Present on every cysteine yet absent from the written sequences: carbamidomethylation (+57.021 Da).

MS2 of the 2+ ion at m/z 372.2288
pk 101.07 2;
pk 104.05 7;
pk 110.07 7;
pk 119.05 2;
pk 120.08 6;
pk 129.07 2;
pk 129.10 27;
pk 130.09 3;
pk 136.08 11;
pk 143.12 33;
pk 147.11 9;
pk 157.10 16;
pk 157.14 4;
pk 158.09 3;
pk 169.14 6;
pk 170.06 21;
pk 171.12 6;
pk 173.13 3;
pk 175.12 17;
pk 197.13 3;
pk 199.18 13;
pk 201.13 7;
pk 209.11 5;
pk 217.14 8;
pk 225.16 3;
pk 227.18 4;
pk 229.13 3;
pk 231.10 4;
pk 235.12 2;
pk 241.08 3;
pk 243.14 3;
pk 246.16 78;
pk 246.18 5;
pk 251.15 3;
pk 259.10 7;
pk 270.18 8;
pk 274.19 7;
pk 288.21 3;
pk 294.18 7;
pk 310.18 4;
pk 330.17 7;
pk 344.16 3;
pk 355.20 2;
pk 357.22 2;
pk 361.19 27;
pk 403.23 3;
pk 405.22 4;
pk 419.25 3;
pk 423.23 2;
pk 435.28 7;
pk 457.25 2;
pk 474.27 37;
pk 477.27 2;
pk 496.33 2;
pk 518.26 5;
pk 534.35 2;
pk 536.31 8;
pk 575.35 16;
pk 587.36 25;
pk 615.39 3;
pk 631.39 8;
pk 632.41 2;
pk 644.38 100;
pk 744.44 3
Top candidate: VGLLDAR
Match probability: 99%
PTMs: none
Molecular formula: C32H58N10O10
Protein: 6-phospho-beta-glucosidase (RAK27_10785, A0AAW9JV47)
Position in protein: 91-97
Species: Carnobacterium maltaromaticum
Observed mass: 742.443 Da
Residues whose order the peaks leave open: none
Fragment matches: 129.10 is a2, 143.12 is internal GL-CO, 157.10 is b2, 158.09 is y1-NH3, 171.12 is internal GL, 175.12 is y1, 199.18 is internal LL-CO, 227.18 is internal LL, 229.13 is y2-NH3, 246.16 is y2, 270.18 is b3, 294.18 is y5(2+), 344.16 is y3-NH3, 361.19 is y3, 457.25 is y4-NH3, 474.27 is y4, 587.36 is y5, 644.38 is y6

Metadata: The peptides result from digestion with trypsin. Instrument: Q Exactive HF-X, HCD.